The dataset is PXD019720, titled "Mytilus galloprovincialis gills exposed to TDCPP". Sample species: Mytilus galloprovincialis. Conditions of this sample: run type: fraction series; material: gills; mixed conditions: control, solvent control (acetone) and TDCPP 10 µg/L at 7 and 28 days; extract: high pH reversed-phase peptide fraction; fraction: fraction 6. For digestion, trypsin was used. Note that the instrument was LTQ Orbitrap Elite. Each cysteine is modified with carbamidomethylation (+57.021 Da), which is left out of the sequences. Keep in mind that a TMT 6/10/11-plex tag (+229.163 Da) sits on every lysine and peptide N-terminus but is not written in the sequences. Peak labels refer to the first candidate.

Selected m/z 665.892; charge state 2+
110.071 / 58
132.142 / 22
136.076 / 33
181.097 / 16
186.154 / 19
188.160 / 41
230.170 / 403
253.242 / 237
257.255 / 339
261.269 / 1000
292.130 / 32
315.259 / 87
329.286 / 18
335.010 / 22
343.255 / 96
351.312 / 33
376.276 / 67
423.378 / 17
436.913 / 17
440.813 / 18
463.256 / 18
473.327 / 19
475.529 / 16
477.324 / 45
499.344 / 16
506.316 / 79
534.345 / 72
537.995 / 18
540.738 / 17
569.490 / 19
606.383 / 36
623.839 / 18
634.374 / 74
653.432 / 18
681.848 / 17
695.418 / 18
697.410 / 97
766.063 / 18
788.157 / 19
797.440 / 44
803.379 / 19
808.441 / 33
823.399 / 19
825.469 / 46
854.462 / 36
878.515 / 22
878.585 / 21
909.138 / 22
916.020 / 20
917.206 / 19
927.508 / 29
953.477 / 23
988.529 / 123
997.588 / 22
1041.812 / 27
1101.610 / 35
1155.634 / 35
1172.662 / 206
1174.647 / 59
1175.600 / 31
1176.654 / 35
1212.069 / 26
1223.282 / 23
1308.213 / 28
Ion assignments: [(376.276, "y1 +K"), (477.324, "y2 +T"), (534.345, "y3 +G"), (697.410, "y4 +Y"), (825.469, "y5 +Q"), (988.529, "y6 +Y"), (343.255, "b1 +I"), (506.316, "b2 +Y"), (634.374, "b3 +Q"), (797.440, "b4 +Y"), (854.462, "b5 +G"), (808.441, "y5-17"), (315.259, "a1"), (606.383, "a3"), (136.076, "imm. Y"), (230.170, "whole tag")]
ID: IYQYGTK (99%)
Modified residues: only the fixed ones
Chemical formula: C57[13C]8H101N11[15N]2O16
Share of listed intensity explained: 33%
Residues the ladder does not order: none